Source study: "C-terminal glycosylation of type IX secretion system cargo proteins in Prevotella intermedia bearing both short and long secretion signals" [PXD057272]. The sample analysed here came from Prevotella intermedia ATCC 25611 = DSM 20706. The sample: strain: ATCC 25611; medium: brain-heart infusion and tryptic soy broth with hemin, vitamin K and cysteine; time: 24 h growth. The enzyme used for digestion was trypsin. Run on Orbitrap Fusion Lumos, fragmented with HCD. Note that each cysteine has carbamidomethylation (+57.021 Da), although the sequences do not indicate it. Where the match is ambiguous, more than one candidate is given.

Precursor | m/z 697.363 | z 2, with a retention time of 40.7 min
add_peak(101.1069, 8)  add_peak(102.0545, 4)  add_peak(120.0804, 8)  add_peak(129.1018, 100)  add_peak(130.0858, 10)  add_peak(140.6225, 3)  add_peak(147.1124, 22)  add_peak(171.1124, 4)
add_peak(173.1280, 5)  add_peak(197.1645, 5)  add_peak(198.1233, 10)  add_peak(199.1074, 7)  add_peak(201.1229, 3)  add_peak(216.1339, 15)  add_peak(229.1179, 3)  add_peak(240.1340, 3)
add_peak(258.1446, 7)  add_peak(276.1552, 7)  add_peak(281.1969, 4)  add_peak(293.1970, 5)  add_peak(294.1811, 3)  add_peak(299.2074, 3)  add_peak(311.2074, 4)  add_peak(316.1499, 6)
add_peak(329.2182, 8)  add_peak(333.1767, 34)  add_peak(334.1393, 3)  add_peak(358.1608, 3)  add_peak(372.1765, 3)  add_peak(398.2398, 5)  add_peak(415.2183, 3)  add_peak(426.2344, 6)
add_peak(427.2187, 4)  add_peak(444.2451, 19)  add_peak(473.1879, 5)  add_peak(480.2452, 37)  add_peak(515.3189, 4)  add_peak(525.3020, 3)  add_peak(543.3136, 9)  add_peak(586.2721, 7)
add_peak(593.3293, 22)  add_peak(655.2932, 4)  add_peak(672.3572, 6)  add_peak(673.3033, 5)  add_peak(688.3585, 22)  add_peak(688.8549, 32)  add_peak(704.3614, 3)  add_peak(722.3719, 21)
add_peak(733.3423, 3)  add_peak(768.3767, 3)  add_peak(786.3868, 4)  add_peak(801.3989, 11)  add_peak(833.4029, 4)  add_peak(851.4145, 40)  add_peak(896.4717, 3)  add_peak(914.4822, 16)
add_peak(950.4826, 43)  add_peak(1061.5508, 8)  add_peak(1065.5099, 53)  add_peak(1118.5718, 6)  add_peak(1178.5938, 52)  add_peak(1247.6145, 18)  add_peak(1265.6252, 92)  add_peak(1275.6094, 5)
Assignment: KSLDVEELFGEK
Reliability: 0.99
Modifications: none | Chemical formula: C62H100N14O22 | Calculated mass: 1392.7137 Da | Explained intensity: 93% | Order not shown by the fragments: none
Interpreted peaks:
147.1124 y1
276.1552 y2
333.1767 y3
480.2452 y4
593.3293 y5
722.3719 y6
851.4145 y7
950.4826 y8
1065.5099 y9
1178.5938 y10
1265.6252 y11
216.1339 b2
329.2182 b3
444.2451 b4
543.3136 b5
672.3572 b6
801.3989 b7
914.4822 b8
1061.5508 b9
1118.5718 b10
1247.6145 b11
129.1018 y1-18
130.0858 y1-17
258.1446 y2-18
316.1499 y3-17
704.3614 y6-18
833.4029 y7-18
198.1233 b2-18
199.1074 b2-17
311.2074 b3-18
426.2344 b4-18
427.2187 b4-17
525.3020 b5-18
896.4717 b8-18
101.1069 a1
515.3189 a5
688.3585 p-18^2+
688.8549 p-17^2+
173.1280 SL-28 internal
201.1229 SL internal
229.1179 LD internal
334.1393 FGE internal
358.1608 VEE internal
372.1765 EEL internal
415.2183 SLDV internal
473.1879 DVEE internal
102.0545 imm. E
120.0804 imm. F